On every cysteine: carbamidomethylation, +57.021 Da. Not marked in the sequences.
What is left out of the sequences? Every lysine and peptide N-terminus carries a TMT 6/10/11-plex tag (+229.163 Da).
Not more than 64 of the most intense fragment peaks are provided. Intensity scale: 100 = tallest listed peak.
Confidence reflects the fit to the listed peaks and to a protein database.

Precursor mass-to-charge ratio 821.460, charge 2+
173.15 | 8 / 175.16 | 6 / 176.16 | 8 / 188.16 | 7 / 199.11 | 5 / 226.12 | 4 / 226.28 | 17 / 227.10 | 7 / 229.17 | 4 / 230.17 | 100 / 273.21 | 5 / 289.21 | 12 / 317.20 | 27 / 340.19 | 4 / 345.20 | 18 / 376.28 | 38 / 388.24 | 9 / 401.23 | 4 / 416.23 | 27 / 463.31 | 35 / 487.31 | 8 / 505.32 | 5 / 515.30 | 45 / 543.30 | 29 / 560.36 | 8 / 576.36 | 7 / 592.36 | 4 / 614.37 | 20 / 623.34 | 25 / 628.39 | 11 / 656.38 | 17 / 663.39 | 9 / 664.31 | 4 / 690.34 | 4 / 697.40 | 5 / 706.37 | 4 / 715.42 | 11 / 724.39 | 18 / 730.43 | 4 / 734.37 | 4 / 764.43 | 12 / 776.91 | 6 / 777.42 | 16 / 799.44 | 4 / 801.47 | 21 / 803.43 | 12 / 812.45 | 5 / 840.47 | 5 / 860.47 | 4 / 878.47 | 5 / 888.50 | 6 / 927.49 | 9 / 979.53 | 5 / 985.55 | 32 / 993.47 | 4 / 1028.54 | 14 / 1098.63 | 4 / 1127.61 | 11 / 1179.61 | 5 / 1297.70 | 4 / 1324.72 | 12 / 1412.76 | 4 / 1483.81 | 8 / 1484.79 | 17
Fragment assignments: y1 at 376.28, y2 at 463.31, y4 at 663.39, y5 at 764.43, y6 at 927.49, y7 at 1028.54, y8 at 1127.61, b1 at 345.20, b2 at 416.23, b3 at 515.30, b4 at 614.37, b5 at 715.42, b7 at 979.53, b9 at 1179.61, b5-H2O at 697.40, b6-H2O at 860.47, a1 at 317.20, a2 at 388.24, a3 at 487.31, precursor-H2O++ at 812.45, intact tag at 230.17
Proposed peptides:
1. DAVVTYTAESK | 99%
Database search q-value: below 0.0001 | Taxon: Homo sapiens | Order taken from the database: A8-E9

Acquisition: Sampled organism(s): Homo sapiens. Recorded for this sample: strain: SaOS-2; material: osteosarcoma cells; tmt mix: MST4 overexpression and empty vector control, three replicates each. The peptides result from digestion with trypsin. Spectra were recorded on Orbitrap Fusion using HCD fragmentation.